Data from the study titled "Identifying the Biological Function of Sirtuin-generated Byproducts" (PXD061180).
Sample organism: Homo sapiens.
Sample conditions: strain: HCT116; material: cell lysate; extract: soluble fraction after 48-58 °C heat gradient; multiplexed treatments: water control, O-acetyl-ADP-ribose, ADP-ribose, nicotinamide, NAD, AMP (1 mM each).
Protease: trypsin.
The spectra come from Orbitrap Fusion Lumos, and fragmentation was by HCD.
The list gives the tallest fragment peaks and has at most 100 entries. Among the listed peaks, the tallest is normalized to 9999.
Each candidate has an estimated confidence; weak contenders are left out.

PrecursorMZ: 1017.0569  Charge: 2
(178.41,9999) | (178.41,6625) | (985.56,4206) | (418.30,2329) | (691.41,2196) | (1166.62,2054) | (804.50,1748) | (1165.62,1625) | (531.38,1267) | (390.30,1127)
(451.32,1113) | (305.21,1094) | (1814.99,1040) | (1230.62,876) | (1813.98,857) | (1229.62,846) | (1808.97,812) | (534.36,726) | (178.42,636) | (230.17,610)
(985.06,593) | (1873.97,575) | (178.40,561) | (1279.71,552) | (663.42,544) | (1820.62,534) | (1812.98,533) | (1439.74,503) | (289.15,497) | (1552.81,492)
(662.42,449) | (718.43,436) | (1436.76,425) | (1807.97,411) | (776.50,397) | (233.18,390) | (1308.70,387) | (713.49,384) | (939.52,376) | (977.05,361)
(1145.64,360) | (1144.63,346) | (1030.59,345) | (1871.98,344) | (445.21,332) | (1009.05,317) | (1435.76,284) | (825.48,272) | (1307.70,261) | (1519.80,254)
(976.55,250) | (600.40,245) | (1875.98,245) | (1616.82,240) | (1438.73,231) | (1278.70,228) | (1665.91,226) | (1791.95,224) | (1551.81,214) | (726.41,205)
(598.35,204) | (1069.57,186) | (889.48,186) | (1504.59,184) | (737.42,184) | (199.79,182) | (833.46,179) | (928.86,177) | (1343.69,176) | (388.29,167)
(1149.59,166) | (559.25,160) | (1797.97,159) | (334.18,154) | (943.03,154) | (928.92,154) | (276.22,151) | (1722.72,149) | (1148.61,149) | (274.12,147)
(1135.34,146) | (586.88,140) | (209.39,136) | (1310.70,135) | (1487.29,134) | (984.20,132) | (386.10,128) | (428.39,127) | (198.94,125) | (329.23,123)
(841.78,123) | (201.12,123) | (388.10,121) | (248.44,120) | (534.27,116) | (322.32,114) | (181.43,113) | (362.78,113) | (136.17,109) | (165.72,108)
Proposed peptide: [TMTpro]-LLC[Carbamidomethyl]LPENYQM[Oxidation]K[TMTpro]
Assignment confidence: 0.99
Modified residues: a TMTpro tag on the N-terminus, carbamidomethylation on C3, oxidation on M10 and a TMTpro tag on K11 | Precursor error: +0.5 ppm | Share of listed intensity explained: 38% | Bond coverage: 9 of 10 | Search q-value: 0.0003 | Measured neutral mass: 2032.099 Da | Specificity: one end was not made by the enzyme | Order not fixed by the main ion series: P5-E6
Ion assignments: {"y1": 451.32, "y2": 598.35, "y3": 726.41, "y4": 889.48, "y7": 1229.62, "b1": 418.30, "b2": 531.38, "b3": 691.41, "b4": 804.50, "b6": 1030.59, "b7": 1144.63, "b8": 1307.70, "b9": 1435.76, "y2-CH4SO": 534.36, "y3-CH4SO": 662.42, "y4-CH4SO": 825.48, "y5-CH4SO": 939.52, "y7-CH4SO": 1165.62, "y8-CH4SO": 1278.70, "y9-CH4SO": 1438.73, "y10-CH4SO": 1551.81, "a1": 390.30, "a3": 663.42, "a4": 776.50, "a8": 1279.71, "parent-CH4SO++": 985.06, "tag ion": 305.21, "b7 13C": 1145.64, "y7-CH4SO 13C": 1166.62, "y7 13C": 1230.62, "b8 13C": 1308.70, "b9 13C": 1436.76}